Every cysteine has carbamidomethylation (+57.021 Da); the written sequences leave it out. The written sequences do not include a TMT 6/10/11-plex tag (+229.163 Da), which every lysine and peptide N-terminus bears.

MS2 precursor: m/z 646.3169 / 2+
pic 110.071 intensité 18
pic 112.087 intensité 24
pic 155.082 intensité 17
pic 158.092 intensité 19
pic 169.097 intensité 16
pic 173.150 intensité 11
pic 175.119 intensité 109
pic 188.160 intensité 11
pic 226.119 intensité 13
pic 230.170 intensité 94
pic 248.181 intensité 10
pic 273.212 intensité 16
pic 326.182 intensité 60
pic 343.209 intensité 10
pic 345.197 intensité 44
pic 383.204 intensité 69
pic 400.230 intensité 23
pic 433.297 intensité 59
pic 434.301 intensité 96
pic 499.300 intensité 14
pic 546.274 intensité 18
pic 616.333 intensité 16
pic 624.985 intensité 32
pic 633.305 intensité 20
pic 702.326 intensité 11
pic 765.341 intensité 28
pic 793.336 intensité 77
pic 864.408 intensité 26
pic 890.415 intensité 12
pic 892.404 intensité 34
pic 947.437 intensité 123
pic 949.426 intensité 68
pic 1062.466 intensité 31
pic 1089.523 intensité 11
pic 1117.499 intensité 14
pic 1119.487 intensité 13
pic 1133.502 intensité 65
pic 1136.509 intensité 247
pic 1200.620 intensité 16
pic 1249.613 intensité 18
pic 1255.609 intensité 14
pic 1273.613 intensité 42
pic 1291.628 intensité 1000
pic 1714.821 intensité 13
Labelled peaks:
mz,ion
175.119,y1
343.209,y3
400.230,y4
499.300,y5
890.415,y9
947.437,y10
345.197,b1
546.274,b4
633.305,b5
793.336,b6
892.404,b7
949.426,b8
158.092,y1-NH3
326.182,y3-NH3
383.204,y4-NH3
765.341,a6
864.408,a7
1291.628,prec
226.119,int. GPA
112.087,Imm-R-NH3
230.170,whole tag
Suggested sequence: DGGSSCVGPAR
Assignment confidence: 0.99
Formula: C48[13C]4H87N16[15N]O19S
Mass error: +0.2 ppm
Source protein: Papilin (PAPLN, O95428)
Protein positions: 59-69
Order taken from the database: G3-S4, P9-A10

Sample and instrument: Biological source: Homo sapiens. Recorded for this sample: material: esophageal biopsy; multiplexed: Barrett's esophagus, paired adjacent normal and non-Barrett's control biopsies. Digested with trypsin. The instrument in this experiment was Q Exactive HF-X. The peak lists were processed by MaxQuant, which moves fragments of known charge to their 1+ m/z.